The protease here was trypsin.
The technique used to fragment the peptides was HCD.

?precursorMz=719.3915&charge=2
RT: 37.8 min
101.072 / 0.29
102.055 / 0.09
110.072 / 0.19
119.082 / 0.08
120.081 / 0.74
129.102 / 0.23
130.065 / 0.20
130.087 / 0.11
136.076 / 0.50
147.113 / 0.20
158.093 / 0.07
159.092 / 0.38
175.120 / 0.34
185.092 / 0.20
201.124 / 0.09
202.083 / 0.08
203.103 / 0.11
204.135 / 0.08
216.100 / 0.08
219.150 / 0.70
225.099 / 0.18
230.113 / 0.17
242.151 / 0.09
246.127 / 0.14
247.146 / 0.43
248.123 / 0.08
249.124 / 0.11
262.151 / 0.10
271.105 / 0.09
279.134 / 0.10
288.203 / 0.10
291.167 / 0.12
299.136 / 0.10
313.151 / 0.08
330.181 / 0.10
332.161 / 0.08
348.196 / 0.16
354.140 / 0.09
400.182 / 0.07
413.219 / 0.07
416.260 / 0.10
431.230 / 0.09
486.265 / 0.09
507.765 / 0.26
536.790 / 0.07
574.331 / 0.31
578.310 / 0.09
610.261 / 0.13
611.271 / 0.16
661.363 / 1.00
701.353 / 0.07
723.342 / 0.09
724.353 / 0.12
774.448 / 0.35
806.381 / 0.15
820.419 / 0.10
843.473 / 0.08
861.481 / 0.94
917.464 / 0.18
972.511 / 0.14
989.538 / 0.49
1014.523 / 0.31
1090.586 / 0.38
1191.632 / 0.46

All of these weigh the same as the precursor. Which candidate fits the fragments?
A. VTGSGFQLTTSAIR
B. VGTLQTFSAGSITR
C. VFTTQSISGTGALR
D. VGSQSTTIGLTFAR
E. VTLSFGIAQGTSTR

Result: C, VFTTQSISGTGALR.

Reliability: 99%
Peak labels: {"175.12": "y1", "288.20": "y2", "416.26": "y4", "574.33": "y6", "661.36": "y7", "774.45": "y8", "861.48": "y9", "989.54": "y10", "1090.59": "y11", "1191.63": "y12", "247.15": "b2", "348.20": "b3", "158.09": "y1-NH3", "843.47": "y9-H2O", "972.51": "y10-NH3", "486.27": "y10-H2O++", "536.79": "y11-H2O++", "330.18": "b3-H2O", "431.23": "b4-H2O", "219.15": "a2", "185.09": "internal-TT-H2O", "201.12": "internal-SI", "203.10": "internal-TT", "216.10": "internal-QS", "230.11": "internal-TQ", "242.15": "internal-GAL", "249.12": "internal-FT", "101.07": "imm. Q", "120.08": "imm. F"}